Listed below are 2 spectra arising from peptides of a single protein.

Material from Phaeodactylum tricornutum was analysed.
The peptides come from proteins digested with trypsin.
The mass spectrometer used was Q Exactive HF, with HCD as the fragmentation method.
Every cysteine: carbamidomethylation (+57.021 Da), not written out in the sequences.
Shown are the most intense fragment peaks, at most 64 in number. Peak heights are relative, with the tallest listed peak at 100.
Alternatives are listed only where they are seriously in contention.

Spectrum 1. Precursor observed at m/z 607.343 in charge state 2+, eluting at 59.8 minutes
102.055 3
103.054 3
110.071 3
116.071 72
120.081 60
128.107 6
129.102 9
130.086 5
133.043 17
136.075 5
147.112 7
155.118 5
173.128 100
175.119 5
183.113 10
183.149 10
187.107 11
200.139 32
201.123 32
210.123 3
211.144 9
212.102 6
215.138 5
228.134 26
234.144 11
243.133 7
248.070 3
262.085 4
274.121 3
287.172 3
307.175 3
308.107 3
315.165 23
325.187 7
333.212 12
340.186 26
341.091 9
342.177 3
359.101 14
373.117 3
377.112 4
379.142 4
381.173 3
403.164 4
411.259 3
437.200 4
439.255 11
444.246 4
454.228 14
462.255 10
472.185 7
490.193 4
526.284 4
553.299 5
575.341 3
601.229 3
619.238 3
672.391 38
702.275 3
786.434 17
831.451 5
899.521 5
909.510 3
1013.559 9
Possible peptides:
1. SLNINPLEVSK (confidence 0.99)
Peaks accounted for: imm. E = 102.055 | y1-H2O = 129.102 | y1-NH3 = 130.086 | y1 = 147.112 | a2 = 173.128 | b2-H2O = 183.113 | b2 = 201.123 | y2 = 234.144 | a3 = 287.172 | b3 = 315.165 | internal-INP = 325.187 | y3 = 333.212 | internal-PLE = 340.186 | internal-NIN = 342.177 | internal-PLEV = 439.255 | y4-H2O = 444.246 | internal-NPLE = 454.228 | y4 = 462.255 | internal-PLEVS = 526.284 | y5 = 575.341 | y6 = 672.391 | y7 = 786.434 | y8 = 899.521 | y9 = 1013.559

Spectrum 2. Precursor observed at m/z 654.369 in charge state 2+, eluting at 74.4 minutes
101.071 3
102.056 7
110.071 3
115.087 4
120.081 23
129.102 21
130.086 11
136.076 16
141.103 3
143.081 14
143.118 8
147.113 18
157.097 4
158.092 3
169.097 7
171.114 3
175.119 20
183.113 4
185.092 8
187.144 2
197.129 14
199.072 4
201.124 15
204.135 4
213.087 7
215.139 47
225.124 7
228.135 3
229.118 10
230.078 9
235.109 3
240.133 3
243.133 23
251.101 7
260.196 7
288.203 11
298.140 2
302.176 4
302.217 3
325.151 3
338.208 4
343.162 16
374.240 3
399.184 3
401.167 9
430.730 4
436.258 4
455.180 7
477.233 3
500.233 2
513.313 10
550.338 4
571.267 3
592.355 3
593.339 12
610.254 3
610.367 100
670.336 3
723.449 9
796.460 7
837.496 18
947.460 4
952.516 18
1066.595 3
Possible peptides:
1. ELLDNLPPQLR (confidence 0.99)
Peaks accounted for: imm. Q = 101.071 | a1 = 102.056 | y1-NH3 = 158.092 | y1 = 175.119 | internal-LD-CO = 201.124 | a2 = 215.139 | b2-H2O = 225.124 | internal-NL = 228.135 | internal-LD = 229.118 | internal-DN = 230.078 | b2 = 243.133 | y2 = 288.203 | b3-H2O = 338.208 | internal-LDN = 343.162 | internal-LPPQ = 436.258 | y4 = 513.313 | y5-NH3 = 593.339 | y5 = 610.367 | y6 = 723.449 | y7 = 837.496 | y8 = 952.516

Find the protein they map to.
Plastid lipid-associated protein/fibrillin conserved domain-containing protein (PTTT1_LOCUS54028, A0A8J9SJ76).

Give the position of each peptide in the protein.
ELLDNLPPQLR (182-192), SLNINPLEVSK (193-203).

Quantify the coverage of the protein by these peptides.
The coverage comes to 22 of 388 residues, or 6%.